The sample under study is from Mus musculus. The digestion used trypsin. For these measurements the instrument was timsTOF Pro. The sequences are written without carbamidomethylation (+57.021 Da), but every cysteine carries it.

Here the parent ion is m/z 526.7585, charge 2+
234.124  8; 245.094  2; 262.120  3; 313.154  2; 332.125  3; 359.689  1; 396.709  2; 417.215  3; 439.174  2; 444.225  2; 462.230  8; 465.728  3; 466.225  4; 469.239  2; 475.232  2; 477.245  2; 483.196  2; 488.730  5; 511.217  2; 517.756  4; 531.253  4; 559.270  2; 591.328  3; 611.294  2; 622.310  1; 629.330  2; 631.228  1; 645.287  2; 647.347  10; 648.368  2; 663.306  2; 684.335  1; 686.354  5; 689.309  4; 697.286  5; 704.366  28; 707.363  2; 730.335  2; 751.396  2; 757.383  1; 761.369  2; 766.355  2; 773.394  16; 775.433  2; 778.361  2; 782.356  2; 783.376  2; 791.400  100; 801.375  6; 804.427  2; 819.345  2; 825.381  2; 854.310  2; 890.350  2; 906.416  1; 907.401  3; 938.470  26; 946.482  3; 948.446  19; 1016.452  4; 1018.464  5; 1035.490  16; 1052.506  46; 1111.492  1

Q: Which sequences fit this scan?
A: NFSGGKSGGNK
Assignment confidence: very strong

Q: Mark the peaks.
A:
y9+	791.40
prec+	1052.51
y8+	704.37
y10+	938.47
y9-H2O+	773.39
y7+	647.35
y5+	462.23
a2+	234.12
y8-H2O+	686.35
prec-H2O++	517.76
b2+	262.12
b3-NH3+	332.13
y7-H2O+	629.33
y5-H2O+	444.23
b2-NH3+	245.09

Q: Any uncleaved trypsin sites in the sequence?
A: 1 missed, following K6.

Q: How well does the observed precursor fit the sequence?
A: Error -2.1 ppm vs. calculated m/z 526.7596.

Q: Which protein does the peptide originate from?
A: Calcium/calmodulin-dependent protein kinase type II subunit alpha (Camk2a, P11798), residues 312 to 322.

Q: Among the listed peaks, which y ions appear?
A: y5, y7, y8, y9 and y10.